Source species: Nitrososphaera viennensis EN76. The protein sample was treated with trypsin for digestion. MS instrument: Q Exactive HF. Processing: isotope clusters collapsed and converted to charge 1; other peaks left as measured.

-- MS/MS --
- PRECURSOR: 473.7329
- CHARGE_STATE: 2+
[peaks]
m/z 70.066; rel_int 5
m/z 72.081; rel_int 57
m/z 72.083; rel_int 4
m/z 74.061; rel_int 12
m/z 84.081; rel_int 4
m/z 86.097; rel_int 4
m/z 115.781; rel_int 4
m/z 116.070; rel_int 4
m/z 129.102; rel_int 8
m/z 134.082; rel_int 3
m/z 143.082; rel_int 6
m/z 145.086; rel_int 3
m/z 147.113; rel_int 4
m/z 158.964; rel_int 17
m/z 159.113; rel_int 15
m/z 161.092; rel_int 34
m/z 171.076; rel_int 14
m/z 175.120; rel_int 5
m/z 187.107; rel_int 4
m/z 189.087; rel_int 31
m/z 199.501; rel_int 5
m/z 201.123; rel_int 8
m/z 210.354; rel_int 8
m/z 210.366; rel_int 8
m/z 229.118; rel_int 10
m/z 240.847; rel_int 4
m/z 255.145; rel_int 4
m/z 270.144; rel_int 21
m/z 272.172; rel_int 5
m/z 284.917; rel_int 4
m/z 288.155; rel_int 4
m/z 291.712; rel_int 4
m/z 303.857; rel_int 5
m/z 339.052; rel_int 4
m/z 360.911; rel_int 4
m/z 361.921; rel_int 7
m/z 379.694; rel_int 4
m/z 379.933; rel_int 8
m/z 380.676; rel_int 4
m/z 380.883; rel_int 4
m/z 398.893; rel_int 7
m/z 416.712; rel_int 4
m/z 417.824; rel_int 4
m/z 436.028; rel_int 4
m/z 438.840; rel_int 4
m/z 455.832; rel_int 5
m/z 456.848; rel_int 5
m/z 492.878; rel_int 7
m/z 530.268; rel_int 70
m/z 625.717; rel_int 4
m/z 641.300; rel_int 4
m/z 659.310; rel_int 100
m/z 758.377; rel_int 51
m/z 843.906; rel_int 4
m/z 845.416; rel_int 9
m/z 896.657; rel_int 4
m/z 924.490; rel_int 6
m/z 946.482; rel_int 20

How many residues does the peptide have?
9 residues long.

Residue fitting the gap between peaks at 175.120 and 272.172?
The interval measures 97.052 and matches proline (P), residue mass 97.053.

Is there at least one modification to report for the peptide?
Modifications to report: none.

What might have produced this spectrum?
TSVEGNSPR [confident]

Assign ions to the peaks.
175.120 y1 | 272.172 y2 | 530.268 y5 | 659.310 y6 | 758.377 y7 | 379.694 y7++ | 845.416 y8 | 189.087 b2 | 288.155 b3 | 255.145 y2-NH3 | 641.300 y6-H2O | 171.076 b2-H2O | 270.144 b3-H2O | 74.061 a1 | 161.092 a2 | 159.113 int. SV-CO | 187.107 int. SV | 201.123 int. VE-CO | 229.118 int. VE | 70.066 Imm-P | 72.081 Imm-V

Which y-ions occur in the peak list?
y1, y2, y5, y6, y7 and y8.

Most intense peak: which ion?
m/z 659.310 = y6; the last 6 residues (EGNSPR), charge 1+.

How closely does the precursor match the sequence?
With a calculated m/z of 473.7331, the error comes to -0.3 ppm.

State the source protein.
Uncharacterized protein (NVIE_014250, A0A060HK41), residues 106 to 114.